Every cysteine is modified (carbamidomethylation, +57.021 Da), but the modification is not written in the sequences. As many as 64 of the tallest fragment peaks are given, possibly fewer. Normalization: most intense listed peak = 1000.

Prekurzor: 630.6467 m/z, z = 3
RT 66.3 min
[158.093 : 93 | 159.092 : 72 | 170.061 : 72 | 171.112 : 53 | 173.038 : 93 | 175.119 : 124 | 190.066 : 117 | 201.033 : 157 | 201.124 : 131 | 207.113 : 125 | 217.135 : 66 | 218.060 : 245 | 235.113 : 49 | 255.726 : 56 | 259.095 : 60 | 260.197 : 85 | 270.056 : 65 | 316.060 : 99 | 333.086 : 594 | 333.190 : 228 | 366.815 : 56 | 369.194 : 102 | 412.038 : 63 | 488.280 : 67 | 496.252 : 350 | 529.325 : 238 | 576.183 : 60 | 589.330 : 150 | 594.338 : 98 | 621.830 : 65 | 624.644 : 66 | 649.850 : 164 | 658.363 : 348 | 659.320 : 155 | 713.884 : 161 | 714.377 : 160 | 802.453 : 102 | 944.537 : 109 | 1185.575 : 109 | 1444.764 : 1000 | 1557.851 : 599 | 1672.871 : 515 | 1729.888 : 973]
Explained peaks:
y12 1444.764
y15 1729.888
y13 1557.851
b3 333.086
y14 1672.871
y11(2+) 658.363
b2 218.060
y9(2+) 529.325
y11-NH3(2+) 649.850
y12-H2O(2+) 713.884
y12-NH3(2+) 714.377
y5 589.330
int(VT) 201.124
a2 190.066
y2 260.197
y4 488.280
p-H2O(3+) 624.644
First choice: CGDLEEELK[Methyl]NVTNNLK [85%] or other [15%]
Formula: C78H132N22O30S
Calculated monoisotopic mass: 1888.9200 Da
Bonds covered: 9 of 15
Protein: Tropomyosin alpha-4 chain (TPM4, P67936)
Residues: 154-169
Species: Homo sapiens
Order not fixed by the main ion series: L8-V11, L15-K16

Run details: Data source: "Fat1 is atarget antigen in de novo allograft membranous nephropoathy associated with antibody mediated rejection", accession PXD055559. The sample originates from Homo sapiens. Recorded for this sample: material: kidney allograft glomeruli (laser-microdissected, FFPE). Proteins were cut into peptides with trypsin. MS used: Q Exactive.